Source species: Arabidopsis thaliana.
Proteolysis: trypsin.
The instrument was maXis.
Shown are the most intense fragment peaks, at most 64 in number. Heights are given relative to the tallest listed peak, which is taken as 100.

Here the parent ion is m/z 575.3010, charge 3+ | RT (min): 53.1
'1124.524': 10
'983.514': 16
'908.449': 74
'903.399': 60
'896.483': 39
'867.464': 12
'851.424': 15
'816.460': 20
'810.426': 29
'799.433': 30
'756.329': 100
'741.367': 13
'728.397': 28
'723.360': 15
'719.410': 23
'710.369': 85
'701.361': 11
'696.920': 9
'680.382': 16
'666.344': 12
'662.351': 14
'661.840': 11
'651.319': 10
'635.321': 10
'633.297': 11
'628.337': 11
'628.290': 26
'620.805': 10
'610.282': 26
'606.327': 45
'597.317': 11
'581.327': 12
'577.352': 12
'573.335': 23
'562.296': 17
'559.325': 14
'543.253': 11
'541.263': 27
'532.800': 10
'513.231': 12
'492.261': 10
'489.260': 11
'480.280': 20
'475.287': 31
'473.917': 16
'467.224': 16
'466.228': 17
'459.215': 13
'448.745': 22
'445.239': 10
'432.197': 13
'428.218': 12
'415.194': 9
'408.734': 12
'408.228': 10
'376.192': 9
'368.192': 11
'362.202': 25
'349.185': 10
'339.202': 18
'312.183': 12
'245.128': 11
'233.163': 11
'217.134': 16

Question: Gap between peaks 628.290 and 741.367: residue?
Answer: Between the peaks lies a gap of 113.077, matching leucine or isoleucine (L/I), for which the residue mass is 113.084.

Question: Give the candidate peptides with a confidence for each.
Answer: PIQSDSISPAFTSFVK (99%)

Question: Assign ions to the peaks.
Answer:
480.28 → y4
581.33 → y5
728.40 → y6
799.43 → y7
896.48 → y8
448.75 → y8++
983.51 → y9
492.26 → y9++
339.20 → b3
541.26 → b5
628.29 → b6
741.37 → b7
408.23 → b4-H2O
610.28 → b6-H2O
723.36 → b7-H2O

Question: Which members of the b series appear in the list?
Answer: b3, b5, b6 and b7.

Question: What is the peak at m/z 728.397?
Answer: m/z 728.397 is due to y6, that is, the last 6 residues (FTSFVK), charge 1+.

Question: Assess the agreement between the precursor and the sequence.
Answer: Calculated m/z: 575.3016; error: -1.0 ppm.

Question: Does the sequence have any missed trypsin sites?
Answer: There are none.